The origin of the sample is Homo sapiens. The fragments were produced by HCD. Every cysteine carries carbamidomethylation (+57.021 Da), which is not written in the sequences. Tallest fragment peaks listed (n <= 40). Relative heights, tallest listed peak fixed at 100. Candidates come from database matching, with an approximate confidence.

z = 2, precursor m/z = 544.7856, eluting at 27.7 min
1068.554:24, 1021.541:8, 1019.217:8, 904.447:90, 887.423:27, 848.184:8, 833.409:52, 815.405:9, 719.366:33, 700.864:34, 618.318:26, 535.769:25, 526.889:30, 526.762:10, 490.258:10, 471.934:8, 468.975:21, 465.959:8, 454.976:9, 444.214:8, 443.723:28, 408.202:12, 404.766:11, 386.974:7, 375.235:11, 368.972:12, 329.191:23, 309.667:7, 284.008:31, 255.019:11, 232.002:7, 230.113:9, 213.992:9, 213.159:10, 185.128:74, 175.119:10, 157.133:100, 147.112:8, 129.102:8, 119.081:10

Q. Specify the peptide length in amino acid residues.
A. Its length is 10 residues.

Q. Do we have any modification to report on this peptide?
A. No.

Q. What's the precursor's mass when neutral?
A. 1087.557 Da; that is (m/z − 1.00728) times 2.

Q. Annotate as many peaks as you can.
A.
mz,ion
157.133,a2+
904.447,y8+
185.128,b2+
833.409,y7+
719.366,y6+
443.723,y8-H2O++
887.423,y8-NH3+
618.318,y5+
408.202,y7-H2O++
375.235,y3+
175.119,y1+
490.258,y4+
230.113,TQ internal
444.214,y8-NH3++
309.667,y5++

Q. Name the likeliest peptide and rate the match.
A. ALANTQDTVR [99%]